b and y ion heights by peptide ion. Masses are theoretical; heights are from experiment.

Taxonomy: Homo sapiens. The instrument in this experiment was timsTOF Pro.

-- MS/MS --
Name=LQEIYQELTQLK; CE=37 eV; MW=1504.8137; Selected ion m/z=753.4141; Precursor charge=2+
'731.430' '100.0' [y_6], '388.255' '56.1' [y_3], '602.387' '52.0' [y_5], '1022.552' '50.0' [y_8], '1135.636' '40.7' [y_9]
'1264.678' '40.7' [y_10], '484.277' '40.3' [b_4], '489.303' '38.3' [y_4], '1118.573' '33.9' [b_9], '371.193' '31.1' [b_3]
'647.340' '30.6' [b_5], '1017.525' '26.2' [b_8], '859.488' '20.2' [y_7]

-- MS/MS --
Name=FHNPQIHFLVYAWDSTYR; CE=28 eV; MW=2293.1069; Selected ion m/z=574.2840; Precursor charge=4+
'698.862' '100.0' [b_11^2+], '641.289' '83.3' [y_5], '617.330' '82.5' [b_10^2+], '884.933' '75.4' [b_14^2+], '437.720' '74.6' [b_7^2+]
'737.373' '63.1' [b_6], '285.135' '59.7' [b_2], '827.368' '30.7' [y_6], '898.405' '18.4' [y_7]

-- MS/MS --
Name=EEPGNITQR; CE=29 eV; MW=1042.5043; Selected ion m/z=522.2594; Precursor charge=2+
'404.225' '100.0' [y_3], '785.426' '69.2' [y_7], '631.352' '66.5' [y_5], '741.341' '56.6' [b_7], '688.374' '53.9' [y_6]
'517.309' '50.3' [y_4]

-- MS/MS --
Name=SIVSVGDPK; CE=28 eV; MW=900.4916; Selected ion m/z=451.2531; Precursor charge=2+
'701.383' '100.0' [y_7], '515.282' '75.3' [y_5], '602.314' '56.9' [y_6], '416.214' '51.3' [y_4], '658.341' '45.7' [b_7]
'755.393' '38.6' [b_8], '244.166' '37.8' [y_2], '814.467' '21.7' [y_8]

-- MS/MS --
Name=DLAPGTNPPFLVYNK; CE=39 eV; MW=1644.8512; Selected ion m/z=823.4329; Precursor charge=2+
'424.219' '100.0' [y_3], '300.155' '88.1' [b_3], '523.287' '78.8' [y_4], '977.545' '63.6' [y_8], '669.320' '62.7' [b_7]
'1222.647' '59.3' [b_12], '766.373' '51.7' [b_8], '397.208' '41.5' [b_4], '880.493' '37.3' [y_7], '229.118' '33.9' [b_2]
'555.277' '15.3' [b_6]

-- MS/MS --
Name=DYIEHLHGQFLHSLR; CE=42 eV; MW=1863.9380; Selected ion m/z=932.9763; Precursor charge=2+
'957.526' '100.0' [y_8], '658.283' '98.4' [b_5], '512.294' '95.2' [y_4], '771.367' '88.8' [b_6], '1094.585' '72.0' [y_9]
'772.446' '66.4' [y_6], '900.505' '60.8' [y_7], '908.426' '60.8' [b_7], '1093.506' '52.8' [b_9], '1207.669' '51.2' [y_10]
'1353.659' '51.2' [b_11], '279.098' '24.0' [b_2]